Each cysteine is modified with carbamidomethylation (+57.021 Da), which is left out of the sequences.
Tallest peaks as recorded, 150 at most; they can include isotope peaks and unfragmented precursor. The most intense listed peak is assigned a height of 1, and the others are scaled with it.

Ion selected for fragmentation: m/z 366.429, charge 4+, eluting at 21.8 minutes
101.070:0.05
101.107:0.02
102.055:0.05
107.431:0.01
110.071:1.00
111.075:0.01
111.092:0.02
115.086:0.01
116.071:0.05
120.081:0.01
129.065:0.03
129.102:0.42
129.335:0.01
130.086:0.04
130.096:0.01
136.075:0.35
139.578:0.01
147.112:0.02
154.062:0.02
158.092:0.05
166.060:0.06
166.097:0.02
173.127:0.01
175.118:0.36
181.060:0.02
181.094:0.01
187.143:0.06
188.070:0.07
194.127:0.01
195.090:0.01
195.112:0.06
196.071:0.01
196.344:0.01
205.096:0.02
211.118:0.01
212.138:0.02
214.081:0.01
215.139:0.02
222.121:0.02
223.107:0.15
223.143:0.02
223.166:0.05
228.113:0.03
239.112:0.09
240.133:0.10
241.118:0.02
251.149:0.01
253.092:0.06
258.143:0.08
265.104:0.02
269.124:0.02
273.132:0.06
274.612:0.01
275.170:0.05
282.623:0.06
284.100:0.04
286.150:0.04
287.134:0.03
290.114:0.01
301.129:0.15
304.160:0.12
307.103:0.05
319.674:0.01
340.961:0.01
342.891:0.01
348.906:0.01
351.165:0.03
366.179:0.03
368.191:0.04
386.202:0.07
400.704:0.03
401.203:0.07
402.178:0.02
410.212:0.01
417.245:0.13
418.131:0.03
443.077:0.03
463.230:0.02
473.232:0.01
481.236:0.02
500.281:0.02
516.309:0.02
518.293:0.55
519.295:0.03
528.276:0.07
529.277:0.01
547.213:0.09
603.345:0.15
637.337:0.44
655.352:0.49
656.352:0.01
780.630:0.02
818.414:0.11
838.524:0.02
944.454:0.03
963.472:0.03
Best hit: KEQDGSYHTLER, high, 99%
Molecular formula: C61H95N19O23 | Calculated monoisotopic mass: 1461.6848 Da | Explained intensity: 67% | Bond coverage: 8 of 11 | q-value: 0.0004 | Protein match: Alanine--tRNA ligase (alaS, A0AA87NP49) | Location: 216-227 | Order taken from the database: K1-E2, D4-S6
Annotated peaks:
Q immonium 101.070
a1 101.107
E immonium 102.055
H immonium 110.071
H immonium iso1 111.075
Y immonium 136.075
y1-NH3 158.092
y1 175.118
TL-CO internal 187.143
HT-CO internal 211.118
TL internal 215.139
HT internal 239.112
b2-H2O 240.133
b2-NH3 241.118
b2 258.143
YH-CO internal 273.132
y2-H2O 286.150
y2-NH3 287.134
YH internal 301.129
y2 304.160
b3-H2O 368.191
b3 386.202
y6-H2O 2+ 400.704
YHT internal 402.178
y3 417.245
HTLE internal 481.236
y4-H2O 500.281
y4 518.293
y4 iso1 519.295
y5-H2O 637.337
y5 655.352
y5 iso1 656.352
y6 818.414
y8-H2O 944.454

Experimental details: Protease for the digest: trypsin. Spectra from Q Exactive.